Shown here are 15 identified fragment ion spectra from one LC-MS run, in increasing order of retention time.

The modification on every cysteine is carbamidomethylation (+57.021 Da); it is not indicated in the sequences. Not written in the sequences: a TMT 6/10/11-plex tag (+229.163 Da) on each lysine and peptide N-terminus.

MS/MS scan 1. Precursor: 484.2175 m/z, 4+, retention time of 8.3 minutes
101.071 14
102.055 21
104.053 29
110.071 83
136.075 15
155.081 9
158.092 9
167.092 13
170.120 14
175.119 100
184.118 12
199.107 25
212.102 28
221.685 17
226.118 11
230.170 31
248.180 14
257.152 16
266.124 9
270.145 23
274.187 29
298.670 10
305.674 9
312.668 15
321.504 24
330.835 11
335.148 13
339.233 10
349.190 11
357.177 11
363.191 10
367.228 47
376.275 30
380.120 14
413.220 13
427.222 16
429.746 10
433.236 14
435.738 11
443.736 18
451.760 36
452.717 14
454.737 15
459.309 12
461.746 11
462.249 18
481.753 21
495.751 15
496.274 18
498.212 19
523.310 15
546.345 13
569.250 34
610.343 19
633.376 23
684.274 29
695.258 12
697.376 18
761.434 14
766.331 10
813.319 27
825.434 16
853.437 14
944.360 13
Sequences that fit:
1. HEQTAGHMEDAYCR | 99%
Share of listed intensity explained: 49%; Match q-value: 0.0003; From protein: Sulfoacetaldehyde acetyltransferase (xsc, A0ABX6NHX6); Organism: Oceanidesulfovibrio marinus
Annotation:
* 175.12 = y1
* 335.15 = y2
* 498.21 = y3
* 569.25 = y4
* 684.27 = y5
* 813.32 = y6
* 944.36 = y7
* 367.23 = b1
* 184.12 = b1^2
* 496.27 = b2
* 312.67 = b3^2
* 363.19 = b4^2
* 853.44 = b6
* 427.22 = b6^2
* 495.75 = b7^2
* 330.84 = b7^3
* 158.09 = y1-NH3
* 339.23 = a1
* 266.12 = internal AGH
* 101.07 = immonium Q
* 102.06 = immonium E
* 104.05 = immonium M
* 110.07 = immonium H
* 136.08 = immonium Y
* 230.17 = whole tag

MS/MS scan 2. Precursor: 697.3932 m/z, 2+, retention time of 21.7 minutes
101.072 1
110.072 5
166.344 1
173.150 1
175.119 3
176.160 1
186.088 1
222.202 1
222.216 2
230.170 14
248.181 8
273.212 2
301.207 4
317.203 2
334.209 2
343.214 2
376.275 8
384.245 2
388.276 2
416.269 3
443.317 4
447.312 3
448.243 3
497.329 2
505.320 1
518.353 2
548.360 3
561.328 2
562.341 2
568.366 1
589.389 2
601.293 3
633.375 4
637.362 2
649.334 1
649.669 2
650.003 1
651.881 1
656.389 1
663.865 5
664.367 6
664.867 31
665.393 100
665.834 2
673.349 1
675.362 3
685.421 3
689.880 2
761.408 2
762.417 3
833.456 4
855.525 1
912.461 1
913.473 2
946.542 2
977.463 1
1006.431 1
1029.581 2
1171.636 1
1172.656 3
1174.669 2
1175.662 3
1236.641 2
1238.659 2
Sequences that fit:
1. AM(ox)IAEAGEK | 90%
Share of listed intensity explained: 54%; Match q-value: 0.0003
Annotation:
* 376.28 = y1
* 505.32 = y2
* 562.34 = y3
* 633.38 = y4
* 762.42 = y5
* 833.46 = y6
* 946.54 = y7
* 301.21 = b1
* 448.24 = b2
* 561.33 = b3
* 761.41 = b5
* 1029.58 = y8-CH4SO
* 384.25 = b2-CH4SO
* 497.33 = b3-CH4SO
* 568.37 = b4-CH4SO
* 273.21 = a1
* 665.39 = prec-CH4SO^2
* 230.17 = whole tag

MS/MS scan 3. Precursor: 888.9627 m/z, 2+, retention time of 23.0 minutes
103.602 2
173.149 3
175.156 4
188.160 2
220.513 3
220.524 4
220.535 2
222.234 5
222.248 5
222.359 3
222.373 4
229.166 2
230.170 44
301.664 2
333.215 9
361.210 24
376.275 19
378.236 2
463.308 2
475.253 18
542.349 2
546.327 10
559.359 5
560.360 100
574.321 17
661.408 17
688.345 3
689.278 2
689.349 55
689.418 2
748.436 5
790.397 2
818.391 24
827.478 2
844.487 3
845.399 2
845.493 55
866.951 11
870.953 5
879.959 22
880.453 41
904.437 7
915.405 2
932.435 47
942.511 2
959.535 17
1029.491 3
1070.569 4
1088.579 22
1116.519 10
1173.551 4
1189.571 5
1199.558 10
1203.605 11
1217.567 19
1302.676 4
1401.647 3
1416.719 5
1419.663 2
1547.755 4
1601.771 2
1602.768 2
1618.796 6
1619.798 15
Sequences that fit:
1. MNVDENPSTPSK | 99%
Share of listed intensity explained: 86%; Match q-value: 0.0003; From protein: Thioredoxin (trxA, A0A6P1ZII2); Organism: Oceanidesulfovibrio marinus
Annotation:
* 376.28 = y1
* 463.31 = y2
* 560.36 = y3
* 661.41 = y4
* 748.44 = y5
* 845.49 = y6
* 959.54 = y7
* 1088.58 = y8
* 1203.61 = y9
* 1302.68 = y10
* 1416.72 = y11
* 361.21 = b1
* 475.25 = b2
* 574.32 = b3
* 689.35 = b4
* 818.39 = b5
* 932.44 = b6
* 1029.49 = b7
* 1116.52 = b8
* 1217.57 = b9
* 1401.65 = b11
* 542.35 = y3-H2O
* 827.48 = y6-H2O
* 942.51 = y7-NH3
* 1070.57 = y8-H2O
* 915.41 = b6-NH3
* 1199.56 = b9-H2O
* 333.22 = a1
* 546.33 = a3
* 790.40 = a5
* 904.44 = a6
* 1189.57 = a9
* 879.96 = prec-H2O^2
* 880.45 = prec-NH3^2
* 230.17 = whole tag

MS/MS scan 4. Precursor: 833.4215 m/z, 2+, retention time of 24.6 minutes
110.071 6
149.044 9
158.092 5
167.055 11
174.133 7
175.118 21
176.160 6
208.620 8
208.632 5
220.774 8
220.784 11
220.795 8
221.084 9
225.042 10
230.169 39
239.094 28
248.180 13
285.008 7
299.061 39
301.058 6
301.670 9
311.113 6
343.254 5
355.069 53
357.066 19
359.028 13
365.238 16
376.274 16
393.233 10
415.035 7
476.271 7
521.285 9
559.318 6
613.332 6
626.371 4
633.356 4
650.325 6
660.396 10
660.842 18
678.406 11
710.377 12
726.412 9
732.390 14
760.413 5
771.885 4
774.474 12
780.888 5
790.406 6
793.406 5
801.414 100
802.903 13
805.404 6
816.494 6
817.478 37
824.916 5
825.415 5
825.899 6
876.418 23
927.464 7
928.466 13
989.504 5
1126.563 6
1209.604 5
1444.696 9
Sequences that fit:
1. YM(ox)HLPEEAQFR | 90%
Share of listed intensity explained: 34%; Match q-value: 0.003
Annotation:
* 175.12 = y1
* 521.29 = y4
* 650.33 = y5
* 876.42 = y7
* 989.50 = y8
* 1126.56 = y9
* 393.23 = b1
* 790.41 = b4
* 158.09 = y1-NH3
* 1209.60 = y10-CH4SO
* 476.27 = b2-CH4SO
* 613.33 = b3-CH4SO
* 726.41 = b4-CH4SO
* 365.24 = a1
* 801.41 = prec-CH4SO^2
* 110.07 = immonium H
* 230.17 = whole tag

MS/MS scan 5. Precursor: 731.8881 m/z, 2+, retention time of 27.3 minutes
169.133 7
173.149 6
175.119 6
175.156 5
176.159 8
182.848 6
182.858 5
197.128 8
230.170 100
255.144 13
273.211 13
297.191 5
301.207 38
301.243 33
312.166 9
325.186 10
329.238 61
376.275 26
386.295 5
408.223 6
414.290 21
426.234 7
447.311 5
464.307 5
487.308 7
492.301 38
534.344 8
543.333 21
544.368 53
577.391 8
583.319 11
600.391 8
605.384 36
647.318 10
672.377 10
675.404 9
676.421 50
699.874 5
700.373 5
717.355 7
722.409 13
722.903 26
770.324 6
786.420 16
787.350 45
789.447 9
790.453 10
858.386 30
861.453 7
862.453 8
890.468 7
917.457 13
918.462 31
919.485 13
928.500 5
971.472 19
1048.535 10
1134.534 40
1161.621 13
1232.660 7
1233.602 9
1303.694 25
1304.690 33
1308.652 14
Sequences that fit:
1. VYLAPGGCSGPR | 90%
Share of listed intensity explained: 45%; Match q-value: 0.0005; From protein: Core domain-containing protein (DQK91_06580, A0A6P1ZJ93); Organism: Oceanidesulfovibrio marinus
Annotation:
* 175.12 = y1
* 787.35 = y8
* 858.39 = y9
* 971.47 = y10
* 1134.53 = y11
* 329.24 = b1
* 492.30 = b2
* 605.38 = b3
* 676.42 = b4
* 255.14 = y2-NH3
* 312.17 = y3-NH3
* 770.32 = y8-NH3
* 301.24 = a1
* 464.31 = a2
* 577.39 = a3
* 230.17 = whole tag
Another precursor seems to contribute: ALEENMPAK [z=2] - y1 376.28, b2 414.29, y2 447.31, b3 543.33, y3 544.37, b4 672.38, y4 675.40, b5 786.42, y5 789.45, b6 917.46

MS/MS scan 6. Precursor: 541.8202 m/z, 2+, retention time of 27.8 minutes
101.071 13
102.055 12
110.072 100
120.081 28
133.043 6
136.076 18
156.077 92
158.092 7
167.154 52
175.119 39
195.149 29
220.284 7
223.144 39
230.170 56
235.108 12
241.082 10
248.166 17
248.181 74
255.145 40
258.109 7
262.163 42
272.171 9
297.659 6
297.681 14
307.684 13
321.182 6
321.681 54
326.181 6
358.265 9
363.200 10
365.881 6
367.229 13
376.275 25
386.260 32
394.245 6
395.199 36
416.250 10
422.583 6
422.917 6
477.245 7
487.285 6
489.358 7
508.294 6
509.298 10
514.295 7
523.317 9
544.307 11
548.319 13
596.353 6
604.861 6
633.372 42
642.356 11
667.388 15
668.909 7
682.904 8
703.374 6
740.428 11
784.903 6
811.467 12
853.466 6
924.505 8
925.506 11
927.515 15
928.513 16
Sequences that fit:
1. WAGPVAPR | 90%
Share of listed intensity explained: 18%; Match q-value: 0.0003; From protein: Uncharacterized protein (E8L03_06540, A0ABX6NE72); Organism: Oceanidesulfovibrio marinus
Annotation:
* 175.12 = y1
* 272.17 = y2
* 596.35 = y6
* 667.39 = y7
* 416.25 = b1
* 487.29 = b2
* 544.31 = b3
* 740.43 = b5
* 811.47 = b6
* 158.09 = y1-NH3
* 255.15 = y2-NH3
* 326.18 = y3-NH3
* 230.17 = whole tag

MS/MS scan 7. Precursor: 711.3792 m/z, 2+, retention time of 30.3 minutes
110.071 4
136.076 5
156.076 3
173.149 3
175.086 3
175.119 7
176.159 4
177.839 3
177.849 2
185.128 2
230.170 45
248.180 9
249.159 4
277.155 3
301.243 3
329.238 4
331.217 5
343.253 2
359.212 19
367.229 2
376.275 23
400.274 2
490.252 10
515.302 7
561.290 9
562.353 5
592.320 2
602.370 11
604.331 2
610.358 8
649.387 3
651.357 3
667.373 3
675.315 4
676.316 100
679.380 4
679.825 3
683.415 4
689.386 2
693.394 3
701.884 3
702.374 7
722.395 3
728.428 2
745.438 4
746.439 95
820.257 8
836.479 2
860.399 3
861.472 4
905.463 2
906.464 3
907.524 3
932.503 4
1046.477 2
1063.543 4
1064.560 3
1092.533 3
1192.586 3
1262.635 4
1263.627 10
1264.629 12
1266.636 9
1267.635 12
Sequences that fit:
1. EMADPSWK | 99%
Share of listed intensity explained: 62%; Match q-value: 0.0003; From protein: Penicillin-binding protein 1A (DQK91_03505, A0A6P1ZJ69); Organism: Oceanidesulfovibrio marinus
Annotation:
* 376.28 = y1
* 562.35 = y2
* 649.39 = y3
* 746.44 = y4
* 861.47 = y5
* 932.50 = y6
* 1063.54 = y7
* 359.21 = b1
* 490.25 = b2
* 561.29 = b3
* 676.32 = b4
* 860.40 = b6
* 1046.48 = b7
* 728.43 = y4-H2O
* 331.22 = a1
* 702.37 = prec-H2O^2
* 230.17 = whole tag

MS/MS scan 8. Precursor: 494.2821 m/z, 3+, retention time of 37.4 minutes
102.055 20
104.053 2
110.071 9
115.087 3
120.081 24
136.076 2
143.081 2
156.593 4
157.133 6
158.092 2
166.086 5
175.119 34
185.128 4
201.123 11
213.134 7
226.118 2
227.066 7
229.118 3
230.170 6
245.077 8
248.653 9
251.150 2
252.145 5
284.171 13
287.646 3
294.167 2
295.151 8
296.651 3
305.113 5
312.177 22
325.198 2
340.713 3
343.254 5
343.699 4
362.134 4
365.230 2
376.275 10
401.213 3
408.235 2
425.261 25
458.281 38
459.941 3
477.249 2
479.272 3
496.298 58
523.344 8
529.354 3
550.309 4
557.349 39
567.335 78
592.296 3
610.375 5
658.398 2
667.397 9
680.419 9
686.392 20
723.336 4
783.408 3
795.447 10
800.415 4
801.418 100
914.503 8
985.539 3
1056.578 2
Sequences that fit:
1. LDVEDIAAIHR | 99%
Share of listed intensity explained: 84%; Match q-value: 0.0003
Annotation:
* 175.12 = y1
* 312.18 = y2
* 156.59 = y2^2
* 425.26 = y3
* 213.13 = y3^2
* 496.30 = y4
* 248.65 = y4^2
* 567.34 = y5
* 284.17 = y5^2
* 680.42 = y6
* 340.71 = y6^2
* 795.45 = y7
* 343.25 = b1
* 458.28 = b2
* 557.35 = b3
* 686.39 = b4
* 801.42 = b5
* 914.50 = b6
* 985.54 = b7
* 1056.58 = b8
* 158.09 = y1-NH3
* 294.17 = y2-H2O
* 295.15 = y2-NH3
* 408.24 = y3-NH3
* 479.27 = y4-NH3
* 550.31 = y5-NH3
* 783.41 = b5-H2O
* 529.35 = a3
* 658.40 = a4
* 115.09 = internal AA-CO
* 143.08 = internal AA
* 157.13 = internal IA-CO
* 185.13 = internal IA
* 201.12 = internal VE-CO
* 227.07 = internal ED-H2O
* 229.12 = internal VE
* 245.08 = internal ED
* 251.15 = internal IH
* 102.06 = immonium E
* 110.07 = immonium H
* 230.17 = whole tag

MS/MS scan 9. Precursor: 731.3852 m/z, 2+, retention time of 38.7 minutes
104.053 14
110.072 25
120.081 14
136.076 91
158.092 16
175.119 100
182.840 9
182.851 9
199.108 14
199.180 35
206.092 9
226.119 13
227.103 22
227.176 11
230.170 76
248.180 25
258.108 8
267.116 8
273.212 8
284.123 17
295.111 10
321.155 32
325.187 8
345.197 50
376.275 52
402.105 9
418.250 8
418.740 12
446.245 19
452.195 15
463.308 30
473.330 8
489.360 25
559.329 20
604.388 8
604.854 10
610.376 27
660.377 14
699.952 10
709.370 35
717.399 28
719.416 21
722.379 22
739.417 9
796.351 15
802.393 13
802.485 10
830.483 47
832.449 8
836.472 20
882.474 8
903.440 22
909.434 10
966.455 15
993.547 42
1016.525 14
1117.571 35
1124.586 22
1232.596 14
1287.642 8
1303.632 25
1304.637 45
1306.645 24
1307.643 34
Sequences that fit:
1. DTITGLYMYR | 99%
Share of listed intensity explained: 51%; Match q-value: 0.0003
Annotation:
* 175.12 = y1
* 802.39 = y6
* 903.44 = y7
* 1016.53 = y8
* 1117.57 = y9
* 345.20 = b1
* 446.25 = b2
* 559.33 = b3
* 660.38 = b4
* 717.40 = b5
* 830.48 = b6
* 993.55 = b7
* 1124.59 = b8
* 1287.64 = b9
* 158.09 = y1-NH3
* 321.16 = y2-NH3
* 452.20 = y3-NH3
* 418.25 = a2
* 802.49 = a6
* 722.38 = prec-H2O^2
* 267.12 = internal YM-CO
* 295.11 = internal YM
* 104.05 = immonium M
* 136.08 = immonium Y
* 230.17 = whole tag

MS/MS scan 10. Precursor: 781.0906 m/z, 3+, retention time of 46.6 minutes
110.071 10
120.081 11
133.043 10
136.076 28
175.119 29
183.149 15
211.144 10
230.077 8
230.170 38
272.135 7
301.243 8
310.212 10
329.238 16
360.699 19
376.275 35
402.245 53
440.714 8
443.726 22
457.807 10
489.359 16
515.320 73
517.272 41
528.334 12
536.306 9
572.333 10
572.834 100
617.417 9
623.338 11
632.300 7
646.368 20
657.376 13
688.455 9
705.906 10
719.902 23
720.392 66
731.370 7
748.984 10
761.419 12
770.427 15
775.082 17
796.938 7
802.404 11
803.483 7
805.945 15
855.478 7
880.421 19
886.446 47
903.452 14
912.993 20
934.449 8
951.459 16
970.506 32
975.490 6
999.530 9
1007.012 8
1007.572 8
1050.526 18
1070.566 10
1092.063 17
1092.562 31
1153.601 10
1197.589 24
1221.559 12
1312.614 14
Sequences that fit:
1. VVKEDDFFTAVDDLNR | 99%
Share of listed intensity explained: 54%; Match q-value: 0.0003; From protein: Type I-E CRISPR-associated protein Cas7/Cse4/CasC (cas7e, A0ABX6ND85); Organism: Oceanidesulfovibrio marinus
Annotation:
* 175.12 = y1
* 402.25 = y3
* 517.27 = y4
* 632.30 = y5
* 731.37 = y6
* 802.40 = y7
* 903.45 = y8
* 1050.53 = y9
* 1197.59 = y10
* 1312.61 = y11
* 1007.01 = y15^2
* 329.24 = b1
* 457.81 = b4^2
* 515.32 = b5^2
* 572.83 = b6^2
* 646.37 = b7^2
* 719.90 = b8^2
* 770.43 = b9^2
* 805.95 = b10^2
* 855.48 = b11^2
* 912.99 = b12^2
* 970.51 = b13^2
* 272.14 = y2-NH3
* 761.42 = b9-H2O^2
* 796.94 = b10-H2O^2
* 301.24 = a1
* 775.08 = prec-H2O^3
* 120.08 = immonium F
* 230.17 = whole tag

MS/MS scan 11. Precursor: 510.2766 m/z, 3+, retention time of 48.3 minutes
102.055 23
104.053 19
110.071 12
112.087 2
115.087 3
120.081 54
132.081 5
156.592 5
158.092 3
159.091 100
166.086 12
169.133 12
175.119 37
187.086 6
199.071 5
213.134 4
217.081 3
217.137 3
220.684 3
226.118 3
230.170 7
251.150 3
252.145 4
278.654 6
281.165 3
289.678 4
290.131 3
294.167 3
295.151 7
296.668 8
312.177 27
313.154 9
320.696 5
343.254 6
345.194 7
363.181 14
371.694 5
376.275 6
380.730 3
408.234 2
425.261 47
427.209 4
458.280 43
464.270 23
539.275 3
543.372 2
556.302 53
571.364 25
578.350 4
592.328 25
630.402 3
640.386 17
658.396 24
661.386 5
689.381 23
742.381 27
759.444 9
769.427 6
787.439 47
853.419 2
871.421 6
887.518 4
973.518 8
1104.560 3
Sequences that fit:
1. LDLSEWMIHR | 99%
Share of listed intensity explained: 72%; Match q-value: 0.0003
Annotation:
* 175.12 = y1
* 312.18 = y2
* 156.59 = y2^2
* 425.26 = y3
* 213.13 = y3^2
* 556.30 = y4
* 278.65 = y4^2
* 742.38 = y5
* 371.69 = y5^2
* 871.42 = y6
* 343.25 = b1
* 458.28 = b2
* 571.36 = b3
* 658.40 = b4
* 787.44 = b5
* 973.52 = b6
* 1104.56 = b7
* 158.09 = y1-NH3
* 294.17 = y2-H2O
* 295.15 = y2-NH3
* 408.23 = y3-NH3
* 539.28 = y4-NH3
* 363.18 = y5-NH3^2
* 853.42 = y6-H2O
* 427.21 = y6-H2O^2
* 640.39 = b4-H2O
* 769.43 = b5-H2O
* 543.37 = a3
* 630.40 = a4
* 759.44 = a5
* 199.07 = internal SE-H2O
* 217.08 = internal SE
* 251.15 = internal IH
* 102.06 = immonium E
* 104.05 = immonium M
* 110.07 = immonium H
* 112.09 = immonium R-NH3
* 159.09 = immonium W
* 230.17 = whole tag

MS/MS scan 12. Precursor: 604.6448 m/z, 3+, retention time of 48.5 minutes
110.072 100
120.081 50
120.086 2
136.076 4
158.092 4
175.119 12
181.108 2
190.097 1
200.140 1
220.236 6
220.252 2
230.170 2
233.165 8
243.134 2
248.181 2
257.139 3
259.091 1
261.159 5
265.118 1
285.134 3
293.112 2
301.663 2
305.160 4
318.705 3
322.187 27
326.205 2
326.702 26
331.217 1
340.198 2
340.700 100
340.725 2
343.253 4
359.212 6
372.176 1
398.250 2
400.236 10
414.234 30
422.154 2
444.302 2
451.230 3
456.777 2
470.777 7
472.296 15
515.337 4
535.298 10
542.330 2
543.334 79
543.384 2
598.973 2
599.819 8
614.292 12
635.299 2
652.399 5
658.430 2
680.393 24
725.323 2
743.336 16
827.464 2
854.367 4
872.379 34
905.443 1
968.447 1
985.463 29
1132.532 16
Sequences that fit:
1. ELAHFLEEYEFR | 99%
Share of listed intensity explained: 89%; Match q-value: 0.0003
Annotation:
* 175.12 = y1
* 322.19 = y2
* 451.23 = y3
* 614.29 = y4
* 743.34 = y5
* 372.18 = y5^2
* 872.38 = y6
* 985.46 = y7
* 1132.53 = y8
* 635.30 = y9^2
* 359.21 = b1
* 472.30 = b2
* 543.33 = b3
* 680.39 = b4
* 340.70 = b4^2
* 827.46 = b5
* 414.23 = b5^2
* 470.78 = b6^2
* 535.30 = b7^2
* 599.82 = b8^2
* 158.09 = y1-NH3
* 305.16 = y2-NH3
* 725.32 = y5-H2O
* 854.37 = y6-H2O
* 331.22 = a1
* 444.30 = a2
* 515.34 = a3
* 652.40 = a4
* 598.97 = prec-NH3^3
* 233.17 = internal FL-CO
* 243.13 = internal LE
* 257.14 = internal HF-CO
* 259.09 = internal EE
* 261.16 = internal FL
* 265.12 = internal EY-CO
* 285.13 = internal HF
* 293.11 = internal EY
* 422.15 = internal EEY
* 110.07 = immonium H
* 120.08 = immonium F
* 136.08 = immonium Y
* 230.17 = whole tag

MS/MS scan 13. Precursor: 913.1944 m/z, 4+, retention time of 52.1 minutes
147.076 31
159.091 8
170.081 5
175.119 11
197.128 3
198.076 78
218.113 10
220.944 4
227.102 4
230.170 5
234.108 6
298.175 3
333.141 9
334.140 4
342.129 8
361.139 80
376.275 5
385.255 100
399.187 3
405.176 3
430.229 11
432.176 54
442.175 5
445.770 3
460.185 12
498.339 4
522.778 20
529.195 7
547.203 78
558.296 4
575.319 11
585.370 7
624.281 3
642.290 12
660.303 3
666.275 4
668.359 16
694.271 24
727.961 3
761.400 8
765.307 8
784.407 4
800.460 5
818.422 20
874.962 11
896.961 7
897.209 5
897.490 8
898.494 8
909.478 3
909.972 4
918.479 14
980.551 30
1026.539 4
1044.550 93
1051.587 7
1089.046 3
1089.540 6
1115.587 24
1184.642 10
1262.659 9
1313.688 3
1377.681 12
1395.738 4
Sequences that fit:
1. KTSDGMAWWNLSPEDLAQEQQDNTIDAQ | 90%
Share of listed intensity explained: 17%; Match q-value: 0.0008; From protein: Uncharacterized protein (DQK91_06460, A0A6P1ZJQ5); Organism: Oceanidesulfovibrio marinus
Annotation:
* 147.08 = y1
* 218.11 = y2
* 333.14 = y3
* 445.77 = b4^2
* 575.32 = b7^2
* 668.36 = b8^2
* 761.40 = b9^2
* 818.42 = b10^2
* 874.96 = b11^2
* 918.48 = b12^2
* 1089.05 = b15^2
* 909.48 = b12-H2O^2
* 909.97 = b12-NH3^2
* 159.09 = immonium W
* 230.17 = whole tag
* 1089.54 = b15^2 M+1

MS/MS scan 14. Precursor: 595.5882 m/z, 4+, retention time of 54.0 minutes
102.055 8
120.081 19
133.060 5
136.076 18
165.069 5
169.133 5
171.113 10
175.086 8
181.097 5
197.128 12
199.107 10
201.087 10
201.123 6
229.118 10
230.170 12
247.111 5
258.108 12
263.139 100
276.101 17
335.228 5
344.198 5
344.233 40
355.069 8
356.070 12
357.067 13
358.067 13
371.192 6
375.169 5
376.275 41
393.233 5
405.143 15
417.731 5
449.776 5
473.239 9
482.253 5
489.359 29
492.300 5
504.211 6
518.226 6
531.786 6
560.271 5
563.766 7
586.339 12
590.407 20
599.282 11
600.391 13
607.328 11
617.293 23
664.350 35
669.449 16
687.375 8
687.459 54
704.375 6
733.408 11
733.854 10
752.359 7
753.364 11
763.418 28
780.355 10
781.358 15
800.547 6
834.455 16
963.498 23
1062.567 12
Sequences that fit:
1. YVDGVAEVM(ox)QEILPTLK | 99%
Share of listed intensity explained: 57%; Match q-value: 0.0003; From protein: Tripartite tricarboxylate transporter substrate binding protein (DQK91_02585, A0A6P1ZQS4); Organism: Oceanidesulfovibrio marinus
Annotation:
* 376.28 = y1
* 489.36 = y2
* 590.41 = y3
* 687.46 = y4
* 344.23 = y4^2
* 800.55 = y5
* 393.23 = b1
* 492.30 = b2
* 607.33 = b3
* 664.35 = b4
* 763.42 = b5
* 834.46 = b6
* 963.50 = b7
* 1062.57 = b8
* 669.45 = y4-H2O
* 335.23 = y4-H2O^2
* 171.11 = internal VA
* 181.10 = internal PT-H2O
* 199.11 = internal PT
* 201.09 = internal AE
* 201.12 = internal EV-CO
* 229.12 = internal EV
* 247.11 = internal VM(ox)
* 258.11 = internal QE
* 276.10 = internal M(ox)Q
* 371.19 = internal QEI
* 375.17 = internal VM(ox)Q
* 405.14 = internal M(ox)QE
* 504.21 = internal EVM(ox)Q
* 518.23 = internal M(ox)QEI
* 102.06 = immonium E
* 136.08 = immonium Y
* 230.17 = whole tag

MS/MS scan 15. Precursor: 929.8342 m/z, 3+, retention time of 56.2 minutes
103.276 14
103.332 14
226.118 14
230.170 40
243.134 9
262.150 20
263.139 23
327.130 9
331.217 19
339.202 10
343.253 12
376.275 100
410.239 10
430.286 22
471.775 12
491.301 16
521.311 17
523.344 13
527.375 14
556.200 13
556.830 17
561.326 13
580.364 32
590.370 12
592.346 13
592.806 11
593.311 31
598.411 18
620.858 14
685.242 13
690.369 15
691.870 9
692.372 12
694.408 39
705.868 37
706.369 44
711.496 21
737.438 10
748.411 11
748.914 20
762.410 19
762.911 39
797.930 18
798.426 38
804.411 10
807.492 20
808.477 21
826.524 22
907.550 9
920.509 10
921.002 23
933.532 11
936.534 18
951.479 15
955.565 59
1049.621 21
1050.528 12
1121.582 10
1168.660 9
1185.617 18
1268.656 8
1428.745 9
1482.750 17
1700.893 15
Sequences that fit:
1. LALALDEPNDNDEVIELNGFK | 99%
Share of listed intensity explained: 37%; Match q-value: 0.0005; From protein: Adhesin (DQK91_06585, A0A6P1ZI98); Organism: Oceanidesulfovibrio marinus
Annotation:
* 376.28 = y1
* 523.34 = y2
* 580.36 = y3
* 694.41 = y4
* 807.49 = y5
* 936.53 = y6
* 1049.62 = y7
* 343.25 = b1
* 527.38 = b3
* 598.41 = b4
* 711.50 = b5
* 826.52 = b6
* 955.57 = b7
* 327.13 = internal PND
* 556.20 = internal PNDND
* 685.24 = internal PNDNDE
* 230.17 = whole tag
Another precursor seems to contribute: TVMENFVAFVDK [z=2] - b2 430.29, y2 491.30, b3 561.33, y3 590.37, b4 690.37, y4 737.44, b5 804.41, y5 808.48, y6 907.55, b6 951.48, b8 1121.58, y8 1168.66, b9 1268.66, y10 1428.75, b11 1482.75

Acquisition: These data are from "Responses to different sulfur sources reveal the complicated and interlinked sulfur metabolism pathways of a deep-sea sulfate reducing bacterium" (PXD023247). Sampled organism(s): Oceanidesulfovibrio marinus. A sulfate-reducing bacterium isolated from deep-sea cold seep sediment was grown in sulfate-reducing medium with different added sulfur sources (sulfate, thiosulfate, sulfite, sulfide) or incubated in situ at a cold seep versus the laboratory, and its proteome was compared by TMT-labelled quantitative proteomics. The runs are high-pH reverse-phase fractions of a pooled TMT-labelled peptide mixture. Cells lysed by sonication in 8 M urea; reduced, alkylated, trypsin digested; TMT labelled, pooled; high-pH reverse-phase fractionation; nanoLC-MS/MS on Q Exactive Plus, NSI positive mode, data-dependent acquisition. Conditions of this sample: run type: fraction series; strain: CS1; material: cells. Proteins were cut into peptides with trypsin. MS2 spectra: HCD, acquired on Q Exactive Plus.